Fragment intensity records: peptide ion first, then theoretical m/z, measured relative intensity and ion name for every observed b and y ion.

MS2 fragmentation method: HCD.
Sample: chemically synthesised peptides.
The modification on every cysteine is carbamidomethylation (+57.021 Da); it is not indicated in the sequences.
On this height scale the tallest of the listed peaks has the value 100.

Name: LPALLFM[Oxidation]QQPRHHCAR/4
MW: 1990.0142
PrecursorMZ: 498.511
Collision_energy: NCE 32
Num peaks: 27
175.119 18 y1
211.144 24 b2
246.156 3 y2
272.126 25 y4^2+
282.181 45 b3
311.824 4 y7^3+
395.265 21 b4
397.197 2 y9^3+
406.187 12 y3
446.208 4 y10^3+
467.233 88 y7^2+
495.231 43 y11^3+
508.349 4 b5
531.262 29 y8^2+
532.926 40 y12^3+
543.246 7 y4
570.621 24 y13^3+
594.300 14 y14^3+
595.291 61 y9^2+
626.651 17 y15^3+
655.418 4 b6
668.809 58 y10^2+
680.305 5 y5
742.343 100 y11^2+
798.885 68 y12^2+
855.427 18 y13^2+
890.946 14 y14^2+

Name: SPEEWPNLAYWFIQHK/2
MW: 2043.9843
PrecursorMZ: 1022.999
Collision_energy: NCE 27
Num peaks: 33
147.113 1 y1
185.092 8 b2
284.172 13 y2
314.135 13 b3
412.230 9 y3
443.177 55 b4
525.314 9 y4
629.257 48 b5
672.383 13 y5
708.875 14 y11^2+
726.309 3 b6
801.914 18 y12^2+
840.352 2 b7
858.462 15 y6
866.436 4 y13^2+
930.957 4 y14^2+
949.947 2 b15^2+
953.436 7 b8
979.483 5 y15^2+
1021.525 17 y7
1024.473 5 b9
1092.562 17 y8
1187.537 4 b10
1205.647 5 y9
1319.690 7 y10
1373.616 2 b11
1416.742 100 y11
1520.684 2 b12
1602.822 10 y12
1633.769 2 b13
1731.864 2 y13
1761.827 1 b14
1860.907 1 y14

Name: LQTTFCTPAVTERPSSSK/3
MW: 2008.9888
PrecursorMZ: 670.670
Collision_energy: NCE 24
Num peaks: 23
147.113 2 y1
234.145 1 y2
242.150 40 b2
331.185 1 y6^2+
343.198 6 b3
444.245 1 b4
446.230 1 y8^2+
505.262 1 y5
531.283 1 y10^2+
579.809 8 y11^2+
591.314 1 b5
630.333 8 y12^2+
710.348 22 y13^2+
783.883 21 y14^2+
790.405 1 y7
834.406 26 y15^2+
884.930 100 y16^2+
891.453 4 y8
948.960 2 y17^2+
990.521 1 y9
1158.611 7 y11
1259.659 1 y12
1419.690 1 y13

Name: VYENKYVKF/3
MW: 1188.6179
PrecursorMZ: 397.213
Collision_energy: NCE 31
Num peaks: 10
166.086 100 y1
263.139 15 b2
294.181 78 y2
393.250 30 y3
545.782 26 y8^2+
634.320 30 b5
684.408 16 y5
797.383 37 b6
798.451 30 y6
927.493 15 y7